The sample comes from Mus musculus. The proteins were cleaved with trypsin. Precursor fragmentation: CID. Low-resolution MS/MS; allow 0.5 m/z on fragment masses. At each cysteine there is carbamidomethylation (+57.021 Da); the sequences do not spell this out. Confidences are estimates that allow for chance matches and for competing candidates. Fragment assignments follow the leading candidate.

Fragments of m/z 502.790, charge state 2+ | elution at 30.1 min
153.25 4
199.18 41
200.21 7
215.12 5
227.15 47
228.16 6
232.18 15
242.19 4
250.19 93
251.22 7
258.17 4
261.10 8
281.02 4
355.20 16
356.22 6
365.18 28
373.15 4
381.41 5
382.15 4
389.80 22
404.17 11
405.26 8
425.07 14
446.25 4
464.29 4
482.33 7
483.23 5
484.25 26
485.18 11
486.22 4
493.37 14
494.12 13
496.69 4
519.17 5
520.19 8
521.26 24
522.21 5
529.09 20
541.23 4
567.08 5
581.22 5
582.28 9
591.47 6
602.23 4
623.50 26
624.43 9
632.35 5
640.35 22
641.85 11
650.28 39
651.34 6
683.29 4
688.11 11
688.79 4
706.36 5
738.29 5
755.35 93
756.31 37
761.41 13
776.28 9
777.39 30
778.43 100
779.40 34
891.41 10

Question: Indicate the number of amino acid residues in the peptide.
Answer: The peptide has 9 residues.

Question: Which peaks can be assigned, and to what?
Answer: [(153.25, "y1 +K(+6)"), (250.19, "y2 +P"), (365.18, "y3 +D"), (464.29, "y4 +V"), (521.26, "y5 +G"), (261.10, "y5^2"), (650.28, "y6 +E"), (778.43, "y7 +Q"), (389.80, "y7^2"), (891.41, "y8 +L"), (227.15, "b2 +IL"), (355.20, "b3 +Q"), (484.25, "b4 +E"), (541.23, "b5 +G"), (640.35, "b6 +V"), (755.35, "b7 +D"), (232.18, "y2-H2O"), (632.35, "y6-H2O"), (761.41, "y7-NH3"), (738.29, "b7-NH3"), (199.18, "a2"), (485.18, "b4+i"), (522.21, "y5+i"), (651.34, "y6+i"), (756.31, "b7+i"), (779.40, "y7+i")]

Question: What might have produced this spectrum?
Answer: ILQEGVDPK(+6) [99%]

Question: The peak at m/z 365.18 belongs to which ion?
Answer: m/z 365.18 is assigned as y3, that is, the last 3 residues (DPK), charge 1+.

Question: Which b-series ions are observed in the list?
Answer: b2, b3, b4, b5, b6 and b7.

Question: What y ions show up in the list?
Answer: y1, y2, y3, y4, y5, y6, y7 and y8.